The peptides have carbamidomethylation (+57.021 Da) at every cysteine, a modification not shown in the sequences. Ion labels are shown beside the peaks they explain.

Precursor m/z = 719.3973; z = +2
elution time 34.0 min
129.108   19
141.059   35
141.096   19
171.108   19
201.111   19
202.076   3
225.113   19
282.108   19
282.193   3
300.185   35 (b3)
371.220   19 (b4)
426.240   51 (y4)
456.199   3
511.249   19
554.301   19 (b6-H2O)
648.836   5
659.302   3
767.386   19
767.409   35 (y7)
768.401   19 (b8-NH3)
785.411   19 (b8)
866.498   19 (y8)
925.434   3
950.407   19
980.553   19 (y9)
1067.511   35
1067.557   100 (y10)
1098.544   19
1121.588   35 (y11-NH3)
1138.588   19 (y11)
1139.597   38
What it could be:
* VSLASNVNNLPGPR 99%
Chemical formula: C61H104N20O20
Calculated mass: 1436.7736 Da
Matched intensity: 55%
Cleavages seen: 7 of 13
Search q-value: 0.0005
Observed mass: 1436.780 Da
Stretches of unproven order: V1-L3, N9-L10, P11-R14

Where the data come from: Sample organism: Vitis vinifera. The study optimises a vacuum-infiltration-centrifugation method to extract apoplastic fluid from grapevine leaves for simultaneous proteome and metabolome profiling. Two cultivars, Trincadeira and Regent, were sampled from clonal plants. Proteins were fractionated by 1D gel and digested in-gel. The sample: material: leaf apoplastic fluid; extract: apoplastic proteins, methanol/ammonium acetate precipitated, in-gel trypsin digest. Digestion of the proteins employed trypsin. Spectra from TripleTOF 6600.